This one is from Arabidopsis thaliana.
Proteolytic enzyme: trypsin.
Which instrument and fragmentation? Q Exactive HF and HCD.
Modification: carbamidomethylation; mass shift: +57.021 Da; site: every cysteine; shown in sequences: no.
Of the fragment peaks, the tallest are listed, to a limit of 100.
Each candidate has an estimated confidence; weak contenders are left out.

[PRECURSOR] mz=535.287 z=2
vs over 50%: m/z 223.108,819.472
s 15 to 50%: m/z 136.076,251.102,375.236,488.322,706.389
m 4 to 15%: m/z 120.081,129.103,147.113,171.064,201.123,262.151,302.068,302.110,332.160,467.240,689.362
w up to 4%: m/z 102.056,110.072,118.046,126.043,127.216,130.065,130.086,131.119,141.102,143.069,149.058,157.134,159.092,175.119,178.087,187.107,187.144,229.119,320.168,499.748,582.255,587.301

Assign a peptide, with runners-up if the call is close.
{"SYLW(+31.99)ILSR": "90%"}

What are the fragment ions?
136.08 (imm. Y), 159.09 (imm. W), 175.12 (y1), 201.12 (LS internal), 223.11 (a2), 251.10 (b2), 262.15 (y2), 332.16 (LW(+31.99) internal), 375.24 (y3), 488.32 (y4), 582.26 (b4), 689.36 (y5-NH3), 706.39 (y5), 819.47 (y6)

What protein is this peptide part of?
Temperature-induced lipocalin-1 (TIL, Q9FGT8), residues 122 to 129; number of other genes with the same peptide: 1.

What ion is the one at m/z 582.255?
m/z 582.255 is identified as b4, representing the first 4 residues (SYLW), charge 1+.

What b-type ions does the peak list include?
b2 and b4.